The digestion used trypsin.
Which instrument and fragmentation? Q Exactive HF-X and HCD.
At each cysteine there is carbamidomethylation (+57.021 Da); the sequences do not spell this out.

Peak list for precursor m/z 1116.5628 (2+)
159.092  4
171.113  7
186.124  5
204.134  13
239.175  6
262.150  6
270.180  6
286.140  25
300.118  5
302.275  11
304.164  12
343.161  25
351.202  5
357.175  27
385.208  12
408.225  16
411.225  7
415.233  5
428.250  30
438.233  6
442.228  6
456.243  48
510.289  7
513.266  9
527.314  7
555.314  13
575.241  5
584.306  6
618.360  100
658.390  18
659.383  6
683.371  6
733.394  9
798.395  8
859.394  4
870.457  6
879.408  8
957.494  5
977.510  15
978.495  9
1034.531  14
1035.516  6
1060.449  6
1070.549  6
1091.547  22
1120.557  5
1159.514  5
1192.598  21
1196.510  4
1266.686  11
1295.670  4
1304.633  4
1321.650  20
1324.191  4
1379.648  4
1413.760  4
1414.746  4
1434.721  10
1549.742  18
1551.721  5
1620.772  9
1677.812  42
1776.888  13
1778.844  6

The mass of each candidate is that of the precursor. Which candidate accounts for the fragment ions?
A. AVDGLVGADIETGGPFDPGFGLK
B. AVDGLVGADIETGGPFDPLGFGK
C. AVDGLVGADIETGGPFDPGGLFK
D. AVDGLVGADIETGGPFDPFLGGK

Option B: AVDGLVGADIETGGPFDPLGFGK.

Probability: 99%
Annotation: b2 = 171.113 | y2-18 = 186.124 | y2 = 204.134 | internal-GLV = 270.180 | b3 = 286.140 | b4 = 343.161 | y3 = 351.202 | internal-GADI = 357.175 | internal-VDGL = 385.208 | y4 = 408.225 | internal-PLGF = 415.233 | a5 = 428.250 | b5-18 = 438.233 | b5 = 456.243 | b6 = 555.314 | y6 = 618.360 | b8 = 683.371 | y7 = 733.394 | b9 = 798.395 | y9 = 977.510 | y10 = 1034.531 | y11 = 1091.547 | y12 = 1192.598 | y13 = 1321.650 | y14 = 1434.721 | y15 = 1549.742 | y16 = 1620.772 | y17 = 1677.812 | y18 = 1776.888